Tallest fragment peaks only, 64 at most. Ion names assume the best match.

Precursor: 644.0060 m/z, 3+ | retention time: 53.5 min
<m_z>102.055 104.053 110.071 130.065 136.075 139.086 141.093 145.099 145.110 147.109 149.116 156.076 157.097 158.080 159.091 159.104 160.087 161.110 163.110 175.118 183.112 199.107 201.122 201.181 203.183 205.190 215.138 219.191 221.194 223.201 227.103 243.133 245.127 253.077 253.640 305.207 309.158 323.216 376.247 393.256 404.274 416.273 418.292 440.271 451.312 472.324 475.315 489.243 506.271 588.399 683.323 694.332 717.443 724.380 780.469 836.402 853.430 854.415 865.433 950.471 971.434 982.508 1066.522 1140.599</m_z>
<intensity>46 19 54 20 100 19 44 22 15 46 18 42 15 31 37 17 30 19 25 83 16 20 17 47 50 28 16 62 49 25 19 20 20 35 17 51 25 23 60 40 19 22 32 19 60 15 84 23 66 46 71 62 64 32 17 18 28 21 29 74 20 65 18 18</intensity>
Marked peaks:
* 175.12 = y1+ +R
* 506.27 = y4+ +PFS
* 253.64 = y4++
* 694.33 = y6+ +GM
* 971.43 = y8+ +NY
* 376.25 = b1+ +[iTRAQ8plex]-A
* 475.32 = b2+ +V
* 588.40 = b3+ +I
* 717.44 = b4+ +E
* 245.13 = y2-NH3+
* 489.24 = y4-NH3+
* 102.06 = imm. E
* 104.05 = imm. M
* 136.08 = imm. Y
Candidate: [iTRAQ8plex]-AVIELENYGMPFSR (near certain)
Modified residues: an iTRAQ 8-plex tag on the N-terminus; Calculated monoisotopic mass: 1928.9973 Da; Species: Penaeus vannamei; Precursor neutral mass: 1928.996 Da; Order not shown by the fragments: L5-E6, N7-Y8, G9-M10, P11-S13

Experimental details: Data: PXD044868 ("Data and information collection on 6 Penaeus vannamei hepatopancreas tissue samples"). Organism of origin: Penaeus vannamei. Shrimp (Penaeus vannamei) were injected with dsRNA against interferon regulatory factor (PvIRF) or control EGFP dsRNA, then infected with white spot syndrome virus 12 h later. Hepatopancreas was collected 12 h after infection, pooled into three subgroups per group, and profiled by iTRAQ quantitative proteomics. Proteins were proteolysed with trypsin. MS instrument: Q Exactive HF.